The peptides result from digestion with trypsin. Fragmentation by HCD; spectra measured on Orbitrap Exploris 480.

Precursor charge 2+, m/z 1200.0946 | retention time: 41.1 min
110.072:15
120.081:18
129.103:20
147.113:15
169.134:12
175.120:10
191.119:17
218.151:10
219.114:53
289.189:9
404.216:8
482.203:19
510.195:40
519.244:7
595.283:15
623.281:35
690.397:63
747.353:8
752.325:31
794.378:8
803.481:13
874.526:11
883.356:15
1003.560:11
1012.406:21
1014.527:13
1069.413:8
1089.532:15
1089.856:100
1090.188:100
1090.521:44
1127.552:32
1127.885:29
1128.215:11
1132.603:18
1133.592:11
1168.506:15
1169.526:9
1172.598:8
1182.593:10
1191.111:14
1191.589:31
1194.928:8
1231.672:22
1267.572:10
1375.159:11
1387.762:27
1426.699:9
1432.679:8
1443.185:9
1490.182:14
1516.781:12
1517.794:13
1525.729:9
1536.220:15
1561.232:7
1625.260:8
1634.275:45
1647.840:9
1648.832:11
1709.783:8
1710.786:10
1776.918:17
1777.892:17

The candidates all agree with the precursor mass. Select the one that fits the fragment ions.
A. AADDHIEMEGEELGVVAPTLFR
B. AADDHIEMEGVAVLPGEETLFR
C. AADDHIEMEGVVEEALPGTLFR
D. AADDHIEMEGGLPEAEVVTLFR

Select C (AADDHIEMEGVVEEALPGTLFR). Looking at matched b and y ions, we get 12 for A, 13 for B, 19 for C and 11 for D.

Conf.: confident, 99%
What each peak is:
y1 175.120
y6 690.397
y7 803.481
y8 874.526
y9 1003.560
y10 1132.603
y11 1231.672
y13 1387.762
y15 1647.840
y16 1776.918
b5 510.195
b6 623.281
b7 752.325
b8 883.356
b9 1012.406
b10 1069.413
b11 1168.506
b12 1267.572
b16 1709.783
a5 482.203
a6 595.283
p-NH3²⁺ 1191.589
imm(H) 110.072
imm(F) 120.081
y15 isotope 1648.832
b16 isotope 1710.786